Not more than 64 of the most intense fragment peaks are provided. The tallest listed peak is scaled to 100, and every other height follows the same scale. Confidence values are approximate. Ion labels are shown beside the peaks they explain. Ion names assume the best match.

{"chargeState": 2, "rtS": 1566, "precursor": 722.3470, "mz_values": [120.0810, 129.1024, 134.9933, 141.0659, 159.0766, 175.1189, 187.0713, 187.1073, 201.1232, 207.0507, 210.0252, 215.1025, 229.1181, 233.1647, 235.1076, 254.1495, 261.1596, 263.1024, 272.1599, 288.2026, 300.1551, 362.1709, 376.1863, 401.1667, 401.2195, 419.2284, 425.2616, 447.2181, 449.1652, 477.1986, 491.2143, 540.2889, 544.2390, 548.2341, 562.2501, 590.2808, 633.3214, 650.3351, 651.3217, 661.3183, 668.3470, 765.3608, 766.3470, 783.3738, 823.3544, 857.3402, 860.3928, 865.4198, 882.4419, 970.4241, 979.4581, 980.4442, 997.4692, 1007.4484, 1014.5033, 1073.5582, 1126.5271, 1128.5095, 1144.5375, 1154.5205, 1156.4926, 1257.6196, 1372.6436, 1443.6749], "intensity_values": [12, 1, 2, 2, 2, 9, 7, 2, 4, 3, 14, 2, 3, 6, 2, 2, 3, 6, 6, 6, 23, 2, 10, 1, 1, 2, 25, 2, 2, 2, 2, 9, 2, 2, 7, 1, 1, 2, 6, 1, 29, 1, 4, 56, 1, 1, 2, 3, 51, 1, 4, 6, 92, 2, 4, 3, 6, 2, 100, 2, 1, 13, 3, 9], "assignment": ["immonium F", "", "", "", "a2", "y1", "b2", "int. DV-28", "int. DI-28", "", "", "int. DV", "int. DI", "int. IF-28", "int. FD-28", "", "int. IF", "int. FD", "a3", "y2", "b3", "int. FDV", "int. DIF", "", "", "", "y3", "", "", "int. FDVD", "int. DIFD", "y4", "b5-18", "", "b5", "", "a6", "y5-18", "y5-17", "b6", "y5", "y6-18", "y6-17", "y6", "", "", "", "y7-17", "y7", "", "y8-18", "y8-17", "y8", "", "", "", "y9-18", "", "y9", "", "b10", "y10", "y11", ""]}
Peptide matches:
1) ADIFDVDQDHLR [0.99]
Calculated mass: 1442.6790 Da
Explained intensity: 89%
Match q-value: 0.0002
From protein: Hsp20/alpha crystallin superfamily protein (ACA1_209250, L8GZP5)
Location: 273-284
Protein's organism: Acanthamoeba castellanii
Order not fixed by the main ion series: none

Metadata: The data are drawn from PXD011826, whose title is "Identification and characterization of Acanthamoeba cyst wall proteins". Taxon: Acanthamoeba castellanii str. Neff. The sample: strain: Neff; material: purified mature cyst walls. Cleaved with trypsin.